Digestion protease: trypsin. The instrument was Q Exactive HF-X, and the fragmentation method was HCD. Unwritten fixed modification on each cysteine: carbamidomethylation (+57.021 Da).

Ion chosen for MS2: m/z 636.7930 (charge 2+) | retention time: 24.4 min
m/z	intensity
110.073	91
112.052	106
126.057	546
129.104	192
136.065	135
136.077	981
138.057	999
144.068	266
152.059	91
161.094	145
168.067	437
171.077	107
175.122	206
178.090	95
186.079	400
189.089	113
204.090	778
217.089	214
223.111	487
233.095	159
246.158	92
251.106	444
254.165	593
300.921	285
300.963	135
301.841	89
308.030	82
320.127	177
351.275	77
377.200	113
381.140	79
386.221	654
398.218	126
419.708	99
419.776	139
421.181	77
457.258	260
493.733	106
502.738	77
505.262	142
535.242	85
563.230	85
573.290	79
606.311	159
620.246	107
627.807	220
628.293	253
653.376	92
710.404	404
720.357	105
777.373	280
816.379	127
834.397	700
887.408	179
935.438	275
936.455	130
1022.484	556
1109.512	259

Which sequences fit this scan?
YSSTGGNTQMAR (confidence 99%)

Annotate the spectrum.
  136.077 imm(Y)
  175.122 y1
  223.111 a2
  233.095 b2-H2O
  246.158 y2
  251.106 b2
  320.127 b3-H2O
  377.200 y3
  421.181 b4-H2O
  502.738 y10-H2O 2+
  505.262 y4
  606.311 y5
  720.357 y6
  777.373 y7
  816.379 y8-H2O
  834.397 y8
  935.438 y9
  1022.484 y10
  1109.512 y11

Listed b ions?
b2.

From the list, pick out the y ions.
y1, y2, y3, y4, y5, y6, y7, y8, y9, y10 and y11.

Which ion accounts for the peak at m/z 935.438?
That's y9 at m/z 935.438, in other words the last 9 residues (TGGNTQMAR), charge 1+.

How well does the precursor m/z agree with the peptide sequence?
The deviation from the calculated m/z of 636.7855 is +11.8 ppm.